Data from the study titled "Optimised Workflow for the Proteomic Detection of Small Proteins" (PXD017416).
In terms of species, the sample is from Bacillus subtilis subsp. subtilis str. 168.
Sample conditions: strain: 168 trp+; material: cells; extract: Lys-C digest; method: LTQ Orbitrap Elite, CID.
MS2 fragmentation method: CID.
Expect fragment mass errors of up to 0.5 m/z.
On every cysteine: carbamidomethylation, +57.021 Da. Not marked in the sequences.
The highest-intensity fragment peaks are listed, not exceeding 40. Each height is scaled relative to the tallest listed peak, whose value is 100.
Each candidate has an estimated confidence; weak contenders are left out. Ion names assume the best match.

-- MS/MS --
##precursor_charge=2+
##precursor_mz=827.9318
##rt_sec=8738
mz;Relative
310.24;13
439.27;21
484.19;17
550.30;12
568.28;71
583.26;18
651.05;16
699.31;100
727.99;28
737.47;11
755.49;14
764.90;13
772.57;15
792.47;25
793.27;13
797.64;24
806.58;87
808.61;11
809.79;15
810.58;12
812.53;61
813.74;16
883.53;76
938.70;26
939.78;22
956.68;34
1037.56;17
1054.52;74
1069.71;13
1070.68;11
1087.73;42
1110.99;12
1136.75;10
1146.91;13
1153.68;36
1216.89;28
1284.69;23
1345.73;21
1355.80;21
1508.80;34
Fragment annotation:
310.24 y2 +YK
439.27 y3 +E
568.28 y4 +E
699.31 y5 +M
812.53 y6 +L
883.53 y7 +A
1054.52 y8 +K[Carbamyl]
1153.68 y9 +V
1284.69 y10 +M
1355.80 y11 +A
727.99 y12^2+ +V
772.57 b7
956.68 b9 +AL
1087.73 b10 +M
1345.73 b12 +EE
1508.80 b13 +Y
550.30 y4-H2O
1037.56 y8-NH3
484.19 b5-H2O
583.26 b6-H2O
755.49 b7-NH3
938.70 b9-H2O
1069.71 b10-H2O
Putative peptide: TVVAMVK[Carbamyl]ALMEEYK (highly likely)
Modifications: carbamylation on K7; Calculated mass: 1653.8470 Da; Mass error: +1.2 ppm; Backbone bonds with an ion: 12 of 13; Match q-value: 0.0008; Protein match: Probable fructose-bisphosphate aldolase (fbaA, P13243); Species: Bacillus subtilis; Observed mass: 1653.849 Da; Residues the ladder does not order: T1-V2